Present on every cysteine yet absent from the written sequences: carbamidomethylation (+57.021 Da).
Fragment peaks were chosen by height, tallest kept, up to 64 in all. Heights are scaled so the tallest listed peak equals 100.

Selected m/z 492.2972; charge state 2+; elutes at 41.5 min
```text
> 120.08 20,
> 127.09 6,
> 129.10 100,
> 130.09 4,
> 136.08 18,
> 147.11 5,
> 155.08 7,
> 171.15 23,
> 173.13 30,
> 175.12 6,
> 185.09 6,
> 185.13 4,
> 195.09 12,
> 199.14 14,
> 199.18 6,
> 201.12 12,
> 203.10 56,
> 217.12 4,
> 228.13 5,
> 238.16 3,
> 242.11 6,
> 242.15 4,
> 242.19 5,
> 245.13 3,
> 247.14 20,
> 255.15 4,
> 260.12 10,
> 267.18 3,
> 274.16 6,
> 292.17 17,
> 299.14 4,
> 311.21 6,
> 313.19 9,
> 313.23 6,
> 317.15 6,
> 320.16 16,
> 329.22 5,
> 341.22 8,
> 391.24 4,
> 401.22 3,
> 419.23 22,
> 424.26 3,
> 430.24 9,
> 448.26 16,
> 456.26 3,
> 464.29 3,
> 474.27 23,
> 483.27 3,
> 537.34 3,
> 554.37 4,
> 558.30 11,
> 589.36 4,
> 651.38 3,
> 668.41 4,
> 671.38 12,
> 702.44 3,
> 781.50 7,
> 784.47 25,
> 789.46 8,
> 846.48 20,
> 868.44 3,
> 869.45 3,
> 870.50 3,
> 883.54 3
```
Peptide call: IKAIQIGGPS
Reliability: very high
Modified residues: none
Calculated mass: 982.5811 Da
Error: -1.3 ppm
Matched intensity: 22%
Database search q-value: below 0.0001
Protein: NADH:ubiquinone oxidoreductase, NADH-binding (51 kD) subunit (Ferpe_0861, H9UBT2)
Position in protein: 428-437
Observed mass: 982.580 Da
Peptide ends: one end was not made by the enzyme
Ion assignments: 203.10 y2, 260.12 y3, 317.15 y4, 558.30 y6, 671.38 y7, 870.50 y9, 242.19 b2, 313.23 b3, 554.37 b5, 781.50 b8, 185.09 y2-H2O, 242.11 y3-H2O, 299.14 y4-H2O, 537.34 b5-NH3, 228.13 int IGG, 313.19 int AIQ

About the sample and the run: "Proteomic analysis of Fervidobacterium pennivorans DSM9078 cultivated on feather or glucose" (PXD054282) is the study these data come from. The sample material stems from Fervidobacterium pennivorans DSM 9078. Conditions of this sample: strain: DSM 9078; genome: CP003260. Digestion of the proteins employed trypsin. Instrument for these spectra: Orbitrap Exploris 480.